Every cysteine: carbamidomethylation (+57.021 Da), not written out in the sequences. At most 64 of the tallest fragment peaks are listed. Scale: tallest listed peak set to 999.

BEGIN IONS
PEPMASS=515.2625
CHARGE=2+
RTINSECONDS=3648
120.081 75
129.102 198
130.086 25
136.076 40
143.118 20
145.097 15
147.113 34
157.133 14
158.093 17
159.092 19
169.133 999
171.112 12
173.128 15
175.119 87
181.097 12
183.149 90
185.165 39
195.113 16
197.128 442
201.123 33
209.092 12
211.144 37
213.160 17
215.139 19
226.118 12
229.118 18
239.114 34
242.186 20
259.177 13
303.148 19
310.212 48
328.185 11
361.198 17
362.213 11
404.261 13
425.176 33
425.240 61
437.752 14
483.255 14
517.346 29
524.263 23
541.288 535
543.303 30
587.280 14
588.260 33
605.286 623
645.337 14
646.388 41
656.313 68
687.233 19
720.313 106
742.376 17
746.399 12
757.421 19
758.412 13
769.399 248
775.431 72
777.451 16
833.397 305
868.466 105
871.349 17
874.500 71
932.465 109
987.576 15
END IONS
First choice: PVLDPM[Oxidation]WR (0.95)
Backbone bonds with an ion: 6 of 7
Protein match: Biotinidase (A0A8C4ELY3)
Precursor neutral mass: 1028.510 Da
Stretches of unproven order: P5-M6
Annotation: a2 (169.133); y4 (605.286); y4-CH4SO (541.288); b2 (197.128); y6 (833.397); y6-CH4SO (769.399); y7 (932.465); y5 (720.313); y7-CH4SO (868.466); y1 (175.119); y5-CH4SO (656.313); b4 (425.240); b3 (310.212); int VL-CO (185.165); int LD-CO (201.123); y4-NH3 (588.260); y4^2 (303.148); W immonium (159.092); int LD (229.118); y1-NH3 (158.093); y2 (361.198); int VL (213.160); y4-H2O (587.280); int VLD (328.185)

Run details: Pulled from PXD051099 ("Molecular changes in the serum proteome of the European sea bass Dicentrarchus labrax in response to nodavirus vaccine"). The sample comes from Dicentrarchus labrax. Enzymatic digestion was performed using trypsin. For these measurements the instrument was Orbitrap Exploris 480.